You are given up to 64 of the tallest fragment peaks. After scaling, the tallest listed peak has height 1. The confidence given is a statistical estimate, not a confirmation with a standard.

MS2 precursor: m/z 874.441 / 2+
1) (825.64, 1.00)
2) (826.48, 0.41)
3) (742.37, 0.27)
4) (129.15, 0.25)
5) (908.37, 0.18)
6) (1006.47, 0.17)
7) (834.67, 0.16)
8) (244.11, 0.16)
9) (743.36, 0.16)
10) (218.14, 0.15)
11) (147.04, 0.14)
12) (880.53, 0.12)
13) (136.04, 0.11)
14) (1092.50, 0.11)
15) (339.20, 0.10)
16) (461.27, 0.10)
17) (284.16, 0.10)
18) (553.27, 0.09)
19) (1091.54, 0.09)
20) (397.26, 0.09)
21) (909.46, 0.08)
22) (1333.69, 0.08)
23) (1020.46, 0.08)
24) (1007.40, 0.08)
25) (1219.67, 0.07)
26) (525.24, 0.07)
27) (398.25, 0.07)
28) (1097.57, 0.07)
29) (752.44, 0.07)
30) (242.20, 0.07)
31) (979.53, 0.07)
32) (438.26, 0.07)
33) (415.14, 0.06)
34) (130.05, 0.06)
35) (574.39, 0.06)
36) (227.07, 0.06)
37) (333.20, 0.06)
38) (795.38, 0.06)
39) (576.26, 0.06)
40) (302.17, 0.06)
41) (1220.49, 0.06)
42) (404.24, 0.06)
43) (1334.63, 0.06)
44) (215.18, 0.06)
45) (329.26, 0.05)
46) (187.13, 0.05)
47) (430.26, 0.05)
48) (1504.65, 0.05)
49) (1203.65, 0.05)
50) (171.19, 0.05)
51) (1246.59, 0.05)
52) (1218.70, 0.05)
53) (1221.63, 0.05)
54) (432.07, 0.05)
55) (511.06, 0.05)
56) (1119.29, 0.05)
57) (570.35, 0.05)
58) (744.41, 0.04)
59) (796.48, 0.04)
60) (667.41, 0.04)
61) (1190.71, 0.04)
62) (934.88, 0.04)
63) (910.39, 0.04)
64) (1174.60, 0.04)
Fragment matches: [(147.04, "y1 +K"), (218.14, "y2 +A"), (333.20, "y3 +D"), (404.24, "y4 +A"), (461.27, "y5 +G"), (574.39, "y6 +L"), (742.37, "y8 +PA"), (1097.57, "y11 +NQI"), (1006.47, "b8"), (1174.60, "b10 +PA"), (339.20, "b3-H3PO4"), (438.26, "b4-H3PO4"), (553.27, "b5-H3PO4"), (667.41, "b6-H3PO4"), (795.38, "b7-H3PO4"), (908.37, "b8-H3PO4"), (1246.59, "b12-H3PO4"), (752.44, "b15-H3PO4++"), (129.15, "a1"), (242.20, "a2"), (825.64, "p-H3PO4++"), (743.36, "y8 M+1"), (909.46, "b8-H3PO4 M+1"), (1007.40, "b8 M+1")]
Best match: RLS[+79.9663]VDNQIPALGADAK - fairly high
Theoretical neutral mass: 1746.8666 Da
Bond coverage: 8 of 15

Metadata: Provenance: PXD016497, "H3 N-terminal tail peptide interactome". The sample material stems from Xenopus laevis. Recorded for this sample: material: egg extract; extract: biotinylated H3.3 N-terminal tail peptide pull-down, streptavidin beads. Cleavage enzyme: trypsin. Instrument: Orbitrap Fusion; fragmentation: HCD. Low-resolution MS/MS; allow 0.5 m/z on fragment masses.